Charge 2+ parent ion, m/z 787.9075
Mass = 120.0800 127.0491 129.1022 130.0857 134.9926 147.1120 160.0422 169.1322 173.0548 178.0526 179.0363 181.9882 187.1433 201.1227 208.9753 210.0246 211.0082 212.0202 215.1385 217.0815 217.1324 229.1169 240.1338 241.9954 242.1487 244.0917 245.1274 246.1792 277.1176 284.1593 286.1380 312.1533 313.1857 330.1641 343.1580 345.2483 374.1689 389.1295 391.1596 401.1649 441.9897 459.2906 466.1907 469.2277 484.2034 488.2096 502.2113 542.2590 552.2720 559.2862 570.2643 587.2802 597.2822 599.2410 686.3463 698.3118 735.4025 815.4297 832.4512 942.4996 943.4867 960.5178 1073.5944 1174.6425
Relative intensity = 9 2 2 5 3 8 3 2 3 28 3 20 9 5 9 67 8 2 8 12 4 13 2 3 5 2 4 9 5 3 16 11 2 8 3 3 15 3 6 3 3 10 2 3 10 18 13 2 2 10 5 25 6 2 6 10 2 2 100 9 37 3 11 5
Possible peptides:
- GDLDTLQPFENVVK, near certain, 99%
Formula: C70H111N17O24 | Monoisotopic mass: 1573.7988 Da | Intensity explained: 68% | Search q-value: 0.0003 | From protein: Retroviral-like aspartic protease 1 (ASPRV1, Q53RT3) | Location: 231-244 | Taxon: Homo sapiens | Cleavage: one end was not made by the enzyme
Matched peaks: 120.0800 F immonium | 129.1022 y1-H2O | 130.0857 y1-NH3 | 147.1120 y1 | 173.0548 b2 | 187.1433 internal TL-CO | 201.1227 internal DL-CO | 215.1385 internal TL | 217.0815 internal DT | 217.1324 internal PF-CO | 229.1169 internal DL | 242.1487 internal LQ | 244.0917 internal EN | 245.1274 internal PF | 246.1792 y2 | 277.1176 internal FE | 286.1380 b3 | 312.1533 internal LDT-H2O | 313.1857 internal NVV | 330.1641 internal LDT | 343.1580 internal ENV | 345.2483 y3 | 374.1689 internal PFE | 391.1596 internal FEN | 401.1649 b4 | 459.2906 y4 | 484.2034 b5-H2O | 488.2096 internal PFEN | 502.2113 b5 | 587.2802 internal PFENV | 597.2822 b6-H2O | 686.3463 internal PFENVV | 735.4025 y6 | 815.4297 y7-NH3 | 832.4512 y7 | 942.4996 y8-H2O | 943.4867 y8-NH3 | 960.5178 y8 | 1073.5944 y9 | 1174.6425 y10

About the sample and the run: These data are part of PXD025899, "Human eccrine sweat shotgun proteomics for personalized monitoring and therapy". Species sampled: Homo sapiens. Recorded for this sample: material: eccrine sweat; clinical group: healthy. The digest was prepared with trypsin. Recorded on Q Exactive Plus. Fragment peaks have been charge-reduced to 1+ wherever their charge could be determined.